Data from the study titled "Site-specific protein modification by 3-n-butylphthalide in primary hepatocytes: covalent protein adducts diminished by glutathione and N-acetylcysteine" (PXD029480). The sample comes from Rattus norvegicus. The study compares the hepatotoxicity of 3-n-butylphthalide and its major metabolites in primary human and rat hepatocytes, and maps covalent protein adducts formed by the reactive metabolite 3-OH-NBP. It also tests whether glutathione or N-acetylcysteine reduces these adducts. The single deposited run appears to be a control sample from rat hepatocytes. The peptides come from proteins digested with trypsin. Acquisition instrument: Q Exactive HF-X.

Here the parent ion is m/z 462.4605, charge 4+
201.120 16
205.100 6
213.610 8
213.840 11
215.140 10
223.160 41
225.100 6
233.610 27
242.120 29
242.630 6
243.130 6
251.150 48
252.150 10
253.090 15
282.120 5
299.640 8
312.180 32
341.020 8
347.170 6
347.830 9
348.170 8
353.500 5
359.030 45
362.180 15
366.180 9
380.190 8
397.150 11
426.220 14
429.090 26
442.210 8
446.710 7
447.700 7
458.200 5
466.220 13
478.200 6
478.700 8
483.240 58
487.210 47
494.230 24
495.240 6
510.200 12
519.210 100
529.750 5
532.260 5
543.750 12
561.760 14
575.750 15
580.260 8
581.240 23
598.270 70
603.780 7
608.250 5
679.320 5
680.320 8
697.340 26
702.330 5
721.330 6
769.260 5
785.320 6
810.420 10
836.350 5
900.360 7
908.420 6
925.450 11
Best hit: HLENM[Oxidation]GSHDIVDGNHR
Match probability: 99%
Chemical formula: C74H115N27O27S | Calculated monoisotopic mass: 1845.8176 Da | Backbone bonds with an ion: 12 of 15 | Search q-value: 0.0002 | Precursor neutral mass: 1845.813 Da | Cleavage: one end was not made by the enzyme
Peak annotations: b9++ (519.210), y5+ (598.270), y4+ (483.240), b2+ (251.150), y2+ (312.180), y4++ (242.120), y4-NH3++ (233.610), y6+ (697.340), b4+ (494.230), y5-NH3+ (581.240), b10++ (575.750), b3-H2O+ (362.180), y3+ (426.220), y4-NH3+ (466.220), b9-H2O++ (510.200), y8+ (925.450), y7+ (810.420), y5-H2O+ (580.260), b3+ (380.190), y5++ (299.640), y3++ (213.610), y6-NH3+ (680.320), y11++ (603.780), y3-NH3++ (205.100), y8-NH3+ (908.420), b7+ (785.320), b7-CH4SO+ (721.330), SH internal (225.100), prec-NH3++++ (458.200), y6-H2O+ (679.320), GSH internal (282.120)